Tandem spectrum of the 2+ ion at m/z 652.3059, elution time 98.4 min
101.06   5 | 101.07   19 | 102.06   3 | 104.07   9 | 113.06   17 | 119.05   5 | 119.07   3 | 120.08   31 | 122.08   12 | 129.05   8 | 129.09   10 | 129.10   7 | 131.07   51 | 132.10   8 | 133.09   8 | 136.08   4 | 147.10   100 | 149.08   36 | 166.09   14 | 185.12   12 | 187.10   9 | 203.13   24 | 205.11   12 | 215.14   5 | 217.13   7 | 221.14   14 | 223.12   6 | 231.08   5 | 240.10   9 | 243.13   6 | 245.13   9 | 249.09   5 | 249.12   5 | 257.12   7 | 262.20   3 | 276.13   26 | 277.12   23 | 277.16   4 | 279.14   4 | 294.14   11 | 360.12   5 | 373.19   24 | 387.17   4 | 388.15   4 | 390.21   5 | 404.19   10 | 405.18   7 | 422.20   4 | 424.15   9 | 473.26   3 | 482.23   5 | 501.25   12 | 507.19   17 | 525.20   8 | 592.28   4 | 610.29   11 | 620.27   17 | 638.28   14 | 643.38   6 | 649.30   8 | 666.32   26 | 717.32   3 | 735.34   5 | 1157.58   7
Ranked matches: {"FEM[Oxidation]TLPFQQF": "very high, 99%"}
Formula: C62H86N12O17S
Precursor mass error: +1.4 ppm
Explained intensity: 40%
Protein: Ectonucleoside triphosphate diphosphohydrolase 1 (ENTPD1, P49961)
Position in protein: 305-314
Taxon: Homo sapiens
Precursor neutral mass: 1302.597 Da
Peak annotations:
101.06   5 = ? | 101.07   19 = imm Q | 102.06   3 = imm E | 104.07   9 = ? | 113.06   17 = ? | 119.05   5 = ? | 119.07   3 = ? | 120.08   31 = imm F | 122.08   12 = ? | 129.05   8 = ? | 129.09   10 = ? | 129.10   7 = ? | 131.07   51 = ? | 132.10   8 = ? | 133.09   8 = ? | 136.08   4 = ? | 147.10   100 = ? | 149.08   36 = ? | 166.09   14 = y1 | 185.12   12 = ? | 187.10   9 = ? | 203.13   24 = ? | 205.11   12 = ? | 215.14   5 = ? | 217.13   7 = ? | 221.14   14 = ? | 223.12   6 = ? | 231.08   5 = ? | 240.10   9 = ? | 243.13   6 = ? | 245.13   9 = ? | 249.09   5 = ? | 249.12   5 = a2 | 257.12   7 = ? | 262.20   3 = ? | 276.13   26 = y2-H2O | 277.12   23 = b2 | 277.16   4 = ? | 279.14   4 = ? | 294.14   11 = y2 | 360.12   5 = ? | 373.19   24 = internal PFQ | 387.17   4 = ? | 388.15   4 = ? | 390.21   5 = ? | 404.19   10 = y3-H2O | 405.18   7 = y3-NH3 | 422.20   4 = y3 | 424.15   9 = b3 | 473.26   3 = ? | 482.23   5 = ? | 501.25   12 = internal PFQQ | 507.19   17 = b4-H2O | 525.20   8 = b4 | 592.28   4 = ? | 610.29   11 = a5 | 620.27   17 = b5-H2O | 638.28   14 = b5 | 643.38   6 = ? | 649.30   8 = y5-NH3 | 666.32   26 = y5 | 717.32   3 = b6-H2O | 735.34   5 = b6 | 1157.58   7 = ?

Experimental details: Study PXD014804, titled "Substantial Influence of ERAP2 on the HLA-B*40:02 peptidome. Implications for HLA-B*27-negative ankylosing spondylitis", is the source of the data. The sample was obtained from Homo sapiens. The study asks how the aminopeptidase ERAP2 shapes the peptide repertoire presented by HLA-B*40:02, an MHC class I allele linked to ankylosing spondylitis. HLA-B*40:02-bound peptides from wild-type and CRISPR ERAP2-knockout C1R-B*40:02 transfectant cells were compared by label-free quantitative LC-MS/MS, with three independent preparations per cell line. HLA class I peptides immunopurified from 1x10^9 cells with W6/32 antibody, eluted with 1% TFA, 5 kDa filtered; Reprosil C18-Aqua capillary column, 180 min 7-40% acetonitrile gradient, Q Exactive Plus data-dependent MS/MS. Recorded for this sample: strain: HMy2.C1R transfected with HLA-B*40:02; material: B lymphoblastoid cells; extract: HLA class I-bound peptides (W6/32 immunoaffinity, acid elution). No protease digestion was performed before the peptides were measured. Precursors were fragmented using HCD.